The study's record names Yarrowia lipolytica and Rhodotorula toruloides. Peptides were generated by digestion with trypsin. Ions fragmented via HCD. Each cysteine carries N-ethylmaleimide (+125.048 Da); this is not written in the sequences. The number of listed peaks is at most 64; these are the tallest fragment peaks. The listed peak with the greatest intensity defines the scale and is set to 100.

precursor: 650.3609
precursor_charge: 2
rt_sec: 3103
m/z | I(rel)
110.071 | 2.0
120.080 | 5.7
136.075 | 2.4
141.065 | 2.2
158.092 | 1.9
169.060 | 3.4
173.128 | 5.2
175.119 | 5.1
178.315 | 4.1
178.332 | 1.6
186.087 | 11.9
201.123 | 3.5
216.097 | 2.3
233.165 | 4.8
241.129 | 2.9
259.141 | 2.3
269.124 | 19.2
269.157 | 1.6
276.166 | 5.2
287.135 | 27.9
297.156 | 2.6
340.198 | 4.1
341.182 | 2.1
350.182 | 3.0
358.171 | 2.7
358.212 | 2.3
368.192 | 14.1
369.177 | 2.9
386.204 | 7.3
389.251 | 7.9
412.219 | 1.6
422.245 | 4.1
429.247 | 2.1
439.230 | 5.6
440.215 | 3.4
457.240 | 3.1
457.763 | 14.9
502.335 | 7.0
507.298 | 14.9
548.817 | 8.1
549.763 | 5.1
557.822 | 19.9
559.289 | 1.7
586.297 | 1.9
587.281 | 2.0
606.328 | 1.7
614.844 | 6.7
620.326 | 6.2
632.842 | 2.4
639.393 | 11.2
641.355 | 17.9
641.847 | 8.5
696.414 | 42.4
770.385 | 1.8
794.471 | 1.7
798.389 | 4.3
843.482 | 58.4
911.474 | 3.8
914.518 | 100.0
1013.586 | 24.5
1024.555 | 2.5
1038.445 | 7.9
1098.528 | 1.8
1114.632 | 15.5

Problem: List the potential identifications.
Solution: ANTVAFGHILTR
Confidence: almost certain
Other possibilities: none

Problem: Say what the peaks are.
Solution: 110.071 Imm-H, 120.080 Imm-F, 158.092 a2, 169.060 b2-NH3, 173.128 int(TV-CO), 175.119 y1, 186.087 b2, 201.123 int(TV), 216.097 int(NT), 259.141 a3, 269.124 b3-H2O, 276.166 y2, 287.135 b3, 340.198 y6-NH3++, 368.192 b4-H2O, 369.177 b4-NH3, 386.204 b4, 389.251 y3, 422.245 y7++, 429.247 a5, 439.230 b5-H2O, 440.215 b5-NH3, 457.240 b5, 457.763 y8++, 502.335 y4, 507.298 y9++, 548.817 y10-H2O++, 557.822 y10++, 586.297 b6-H2O, 587.281 b6-NH3, 606.328 y11-NH3++, 614.844 y11++, 639.393 y5, 641.355 p-H2O++, 641.847 p-NH3++, 696.414 y6, 798.389 b8, 843.482 y7, 911.474 b9, 914.518 y8, 1013.586 y9, 1024.555 b10, 1114.632 y10

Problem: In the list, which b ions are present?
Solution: b2, b3, b4, b5, b8, b9 and b10.